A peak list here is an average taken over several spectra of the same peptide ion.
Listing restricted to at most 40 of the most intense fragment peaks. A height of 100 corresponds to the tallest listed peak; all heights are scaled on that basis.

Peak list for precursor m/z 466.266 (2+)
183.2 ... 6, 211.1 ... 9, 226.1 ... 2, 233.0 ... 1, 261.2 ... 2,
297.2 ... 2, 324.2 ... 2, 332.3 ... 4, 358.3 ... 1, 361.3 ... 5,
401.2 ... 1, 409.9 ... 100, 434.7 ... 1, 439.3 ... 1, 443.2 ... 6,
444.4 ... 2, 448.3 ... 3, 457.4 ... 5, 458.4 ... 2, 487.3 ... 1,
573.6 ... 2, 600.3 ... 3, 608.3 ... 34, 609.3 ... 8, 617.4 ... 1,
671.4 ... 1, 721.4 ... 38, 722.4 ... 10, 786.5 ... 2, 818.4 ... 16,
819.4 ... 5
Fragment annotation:
a2 183.2
b2 211.1
y2 261.2
b3 324.2
y3 332.3
y6 2+ 361.3
y7 2+ 409.9
y4-H2O 443.2
y4-H2O M+1 444.4
precursor-H2O 2+ 457.4
b5 600.3
y5 608.3
y5 M+1 609.3
b6 671.4
y6 721.4
y6 M+1 722.4
y7 818.4
y7 M+1 819.4
ID: LPIFEANK, firm, 99%
Elemental formula: C44H70N10O12 | Calculated mass: 930.5175 Da | Share of listed intensity explained: 93% | Bonds covered: 5 of 7 | Taxon: Schizosaccharomyces pombe

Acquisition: The sample material stems from Schizosaccharomyces pombe. The experiment used CID for fragmentation. Expect fragment mass errors of up to 0.5 m/z.